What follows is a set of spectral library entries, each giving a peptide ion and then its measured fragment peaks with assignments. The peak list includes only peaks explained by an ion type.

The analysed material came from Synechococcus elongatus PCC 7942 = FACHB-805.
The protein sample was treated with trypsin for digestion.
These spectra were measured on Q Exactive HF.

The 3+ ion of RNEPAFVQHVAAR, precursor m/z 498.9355
```text
* 110.072 925 = imm(H)
* 112.087 115 = imm(R-NH3)
* 120.081 999 = imm(F)
* 141.102 76 = internal-PA-CO
* 143.118 51 = internal-VA-CO
* 157.108 83 = y1-H2O
* 158.093 212 = y1-NH3
* 169.097 78 = internal-PA
* 171.113 53 = internal-VA
* 175.119 703 = y1
* 209.140 204 = internal-HV-CO
* 229.130 121 = y2-NH3
* 237.135 150 = internal-HV
* 246.156 62 = y2
* 271.152 63 = b2
* 277.164 105 = y5++
* 300.167 64 = y3-NH3
* 308.171 50 = internal-HVA
* 316.166 57 = internal-PAF
* 317.193 309 = y3
* 365.194 84 = internal-VQH
* 372.200 106 = a3
* 375.203 54 = internal-FVQ
* 400.194 377 = b3
* 416.262 483 = y4
* 540.289 259 = a5
* 553.321 408 = y5
* 568.284 574 = b5
* 664.352 132 = y6-NH3
* 681.380 230 = y6
* 687.357 413 = a6
* 715.352 447 = b6
* 780.448 76 = y7
* 786.425 208 = a7
* 814.421 111 = b7
* 914.484 87 = a8
* 942.480 113 = b8
```
Chance of being right: 0.99